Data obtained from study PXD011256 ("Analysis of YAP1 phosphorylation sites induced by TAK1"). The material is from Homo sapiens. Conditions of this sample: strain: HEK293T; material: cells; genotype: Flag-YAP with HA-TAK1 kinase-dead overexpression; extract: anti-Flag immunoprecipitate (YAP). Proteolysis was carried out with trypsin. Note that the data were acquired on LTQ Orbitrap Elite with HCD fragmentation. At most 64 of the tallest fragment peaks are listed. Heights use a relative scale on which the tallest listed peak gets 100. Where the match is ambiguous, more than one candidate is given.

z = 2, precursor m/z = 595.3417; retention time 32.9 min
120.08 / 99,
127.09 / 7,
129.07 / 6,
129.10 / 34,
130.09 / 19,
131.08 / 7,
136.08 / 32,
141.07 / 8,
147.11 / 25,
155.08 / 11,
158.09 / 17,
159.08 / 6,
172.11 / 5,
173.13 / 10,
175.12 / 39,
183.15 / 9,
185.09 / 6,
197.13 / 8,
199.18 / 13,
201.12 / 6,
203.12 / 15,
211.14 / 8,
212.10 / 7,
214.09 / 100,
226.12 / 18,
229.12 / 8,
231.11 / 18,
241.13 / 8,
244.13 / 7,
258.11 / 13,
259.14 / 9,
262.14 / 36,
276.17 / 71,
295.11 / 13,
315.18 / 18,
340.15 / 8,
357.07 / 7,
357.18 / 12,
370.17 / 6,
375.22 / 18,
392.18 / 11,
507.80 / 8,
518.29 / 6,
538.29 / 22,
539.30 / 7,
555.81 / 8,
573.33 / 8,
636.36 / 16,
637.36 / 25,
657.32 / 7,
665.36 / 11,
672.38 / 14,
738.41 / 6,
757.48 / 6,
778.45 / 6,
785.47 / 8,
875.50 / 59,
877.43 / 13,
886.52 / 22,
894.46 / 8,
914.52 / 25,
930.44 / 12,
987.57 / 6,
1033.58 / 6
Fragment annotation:
Imm-F 120.08
y2 276.17
y7 875.50
y1 175.12
b8 914.52
a8 886.52
b3 315.18
y1-NH3 158.09
b6 672.38
y5 665.36
y2-NH3 259.14
b2-H2O 141.07
y8-NH3²⁺ 507.80
b7 785.47
a2 131.08
b2 159.08
a7 757.48
y6 778.45
y4 518.29
First choice: GTRPLFLETR
Certainty: 0.99
Modifications: none
Share of listed intensity explained: 40%
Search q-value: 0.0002
Protein: Isoform 2 of Cleavage and polyadenylation specificity factor subunit 6 (CPSF6, Q16630-2)
Residues: 241-250
Residues the ladder does not order: G1-T2